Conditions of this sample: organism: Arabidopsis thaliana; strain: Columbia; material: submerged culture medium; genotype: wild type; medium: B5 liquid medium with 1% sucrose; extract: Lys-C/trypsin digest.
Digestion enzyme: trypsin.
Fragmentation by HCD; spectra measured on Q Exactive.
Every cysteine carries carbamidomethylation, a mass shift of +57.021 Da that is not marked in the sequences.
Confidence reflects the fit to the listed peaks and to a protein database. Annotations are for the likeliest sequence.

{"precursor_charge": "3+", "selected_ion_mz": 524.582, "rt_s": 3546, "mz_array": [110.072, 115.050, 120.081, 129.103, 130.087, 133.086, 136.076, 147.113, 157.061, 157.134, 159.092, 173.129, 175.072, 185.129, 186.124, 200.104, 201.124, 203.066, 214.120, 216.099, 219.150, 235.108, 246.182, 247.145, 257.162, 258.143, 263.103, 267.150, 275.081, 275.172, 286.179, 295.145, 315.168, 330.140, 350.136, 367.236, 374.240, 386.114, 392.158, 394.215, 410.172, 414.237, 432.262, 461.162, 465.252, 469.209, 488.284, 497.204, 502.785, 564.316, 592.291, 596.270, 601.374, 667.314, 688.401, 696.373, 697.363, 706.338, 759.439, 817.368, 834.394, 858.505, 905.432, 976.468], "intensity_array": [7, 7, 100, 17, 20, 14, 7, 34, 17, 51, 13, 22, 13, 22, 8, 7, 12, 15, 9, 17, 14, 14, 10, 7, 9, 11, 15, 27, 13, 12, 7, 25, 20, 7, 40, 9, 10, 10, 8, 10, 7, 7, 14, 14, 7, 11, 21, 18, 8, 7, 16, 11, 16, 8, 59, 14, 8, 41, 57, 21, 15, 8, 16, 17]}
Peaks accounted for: 120.081 is Imm-F | 129.103 is y1-H2O | 130.087 is y1-NH3 | 147.113 is y1 | 159.092 is Imm-W | 175.072 is a2 | 203.066 is b2 | 246.182 is y2 | 350.136 is b3 | 394.215 is FFV internal | 410.172 is DFF internal | 432.262 is y3 | 461.162 is NCW internal | 465.252 is FFVA internal | 469.209 is a4 | 497.204 is b4 | 592.291 is y4 | 596.270 is b5 | 667.314 is b6 | 706.338 is y5 | 817.368 is y6-NH3 | 834.394 is y6 | 905.432 is y7 | 976.468 is y8
Likeliest peptide: SDFFVAAQNCWVK
Estimated confidence: 0.99
Modifications: only the fixed ones; Monoisotopic mass: 1570.7238 Da; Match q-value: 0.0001; Protein: Triosephosphate isomerase, cytosolic (CTIMC, P48491); Location: 58-70
Probable co-eluting peptide: ALTVNTNVASLNVQK (3+), giving 185.129 is b2 | 275.172 is y2 | 286.179 is b3 | 374.240 is y3 | 488.284 is y4 | 688.401 is y6 | 759.439 is y7 | 858.505 is y8